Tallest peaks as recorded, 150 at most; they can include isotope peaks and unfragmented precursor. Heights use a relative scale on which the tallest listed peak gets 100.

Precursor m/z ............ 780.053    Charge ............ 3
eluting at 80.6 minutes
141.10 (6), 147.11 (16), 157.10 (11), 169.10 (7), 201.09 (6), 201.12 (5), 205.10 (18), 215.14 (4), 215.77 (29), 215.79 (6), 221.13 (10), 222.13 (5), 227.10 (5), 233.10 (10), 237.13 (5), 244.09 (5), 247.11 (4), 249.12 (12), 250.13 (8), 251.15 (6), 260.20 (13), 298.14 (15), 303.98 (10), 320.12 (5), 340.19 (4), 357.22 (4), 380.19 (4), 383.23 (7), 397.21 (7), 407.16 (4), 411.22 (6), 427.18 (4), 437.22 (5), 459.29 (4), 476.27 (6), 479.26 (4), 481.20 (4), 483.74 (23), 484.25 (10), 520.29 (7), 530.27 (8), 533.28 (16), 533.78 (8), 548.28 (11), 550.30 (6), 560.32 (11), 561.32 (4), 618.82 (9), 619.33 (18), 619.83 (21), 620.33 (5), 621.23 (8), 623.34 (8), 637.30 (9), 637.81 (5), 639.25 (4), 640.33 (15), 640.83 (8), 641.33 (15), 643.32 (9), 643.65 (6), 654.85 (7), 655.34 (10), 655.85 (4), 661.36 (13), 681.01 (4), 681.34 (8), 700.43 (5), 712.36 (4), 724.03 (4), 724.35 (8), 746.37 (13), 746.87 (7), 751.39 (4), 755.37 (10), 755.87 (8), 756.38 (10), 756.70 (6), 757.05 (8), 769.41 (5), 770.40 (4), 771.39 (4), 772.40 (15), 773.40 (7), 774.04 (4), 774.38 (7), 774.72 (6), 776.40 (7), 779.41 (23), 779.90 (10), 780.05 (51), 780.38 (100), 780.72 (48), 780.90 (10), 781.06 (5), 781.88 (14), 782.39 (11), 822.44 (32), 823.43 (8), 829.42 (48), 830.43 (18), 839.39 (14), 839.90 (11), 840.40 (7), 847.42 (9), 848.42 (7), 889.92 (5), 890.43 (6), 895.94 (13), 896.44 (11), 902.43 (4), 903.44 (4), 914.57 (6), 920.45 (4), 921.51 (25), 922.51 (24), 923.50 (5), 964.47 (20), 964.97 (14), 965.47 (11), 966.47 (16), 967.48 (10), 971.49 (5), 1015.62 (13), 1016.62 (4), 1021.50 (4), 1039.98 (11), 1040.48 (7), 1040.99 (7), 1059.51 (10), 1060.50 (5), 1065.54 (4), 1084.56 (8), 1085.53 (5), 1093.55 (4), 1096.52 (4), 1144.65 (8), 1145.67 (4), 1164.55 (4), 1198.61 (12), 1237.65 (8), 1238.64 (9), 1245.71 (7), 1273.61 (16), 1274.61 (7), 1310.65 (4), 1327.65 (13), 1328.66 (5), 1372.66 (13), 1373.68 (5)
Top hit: APEIHLDAPDVDVHGPDWNLK [99%]
PTMs: none
Theoretical neutral mass: 2337.1390 Da
Explained intensity: 58%
Bond coverage: 16 of 20
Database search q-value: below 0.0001
Species: Bos taurus
Residues whose order the peaks leave open: P9-D10, V11-D12, P16-D17, W18-N19
Annotated peaks: a2 at 141.10; y1 at 147.11; b2 at 169.10; int(PE) at 227.10; int(VH) at 237.13; int(IH) at 251.15; y2 at 260.20; b3 at 298.14; int(PEI) at 340.19; y3-NH3 at 357.22; int(EIH) at 380.19; a4 at 383.23; int(LDAP) at 397.21; b4 at 411.22; int(PDVD) at 427.18; int(HLDA) at 437.22; int(IHLD) at 479.26; y8(2+) at 483.74; y8(2+) isotope at 484.25; a5 at 520.29; b10(2+) at 530.27; y9(2+) at 533.28; b5 at 548.28; y4 at 560.32; y4 isotope at 561.32; b12(2+) at 637.30; y11(2+) at 640.33; y11(2+) isotope at 640.83; b6 at 661.36; y18(3+) at 681.01; y18(3+) isotope at 681.34; y13(2+) at 746.37; y13(2+) isotope at 746.87; b14(2+) at 755.37; b14(2+) isotope at 755.87; y20(3+) at 756.38; y6 at 772.40; y6 isotope at 773.40; precursor-H2O(3+) at 774.04; precursor-NH3(3+) at 774.38; precursor-NH3(3+) isotope at 774.72; b7 at 776.40; precursor(3+) at 780.05; precursor(3+) isotope at 780.38; precursor(3+) 2nd isotope at 780.72; precursor(3+) 3rd isotope at 781.06; y14(2+) at 781.88; y14(2+) isotope at 782.39; y7 at 829.42; y7 isotope at 830.43; y15(2+) at 839.39; y15(2+) isotope at 839.90; y15(2+) 2nd isotope at 840.40; b8 at 847.42; b8 isotope at 848.42; b17(2+) at 889.92; y16(2+) at 895.94; y16(2+) isotope at 896.44; y17(2+) at 964.47; y17(2+) isotope at 964.97; y17(2+) 2nd isotope at 965.47; y8 at 966.47; y8 isotope at 967.48; b19(2+) at 1039.98; b19(2+) isotope at 1040.48; b19(2+) 2nd isotope at 1040.99; b10 at 1059.51; y9 at 1065.54; y19(2+) at 1085.53; b20(2+) at 1096.52; b12 at 1273.61; b12 isotope at 1274.61; b13 at 1372.66
Further peaks fit a co-eluting peptide: EALTETTLQLAQLK [z=2] - b2 at 201.09; y4 at 459.29; y6 at 700.43; y8 at 914.57; y9 at 1015.62; y11 at 1245.71

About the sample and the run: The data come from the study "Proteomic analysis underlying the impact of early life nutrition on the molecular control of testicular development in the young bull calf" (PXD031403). The sample analysed here came from Bos taurus. Testis tissue homogenized, digested with PreOmics iST kit; label-free DDA on Q Exactive HF-X with M-Class UPLC, C18 column, 85 min gradient. The sample: material: testes parenchyma. Digested with trypsin. Fragment ions were generated by HCD.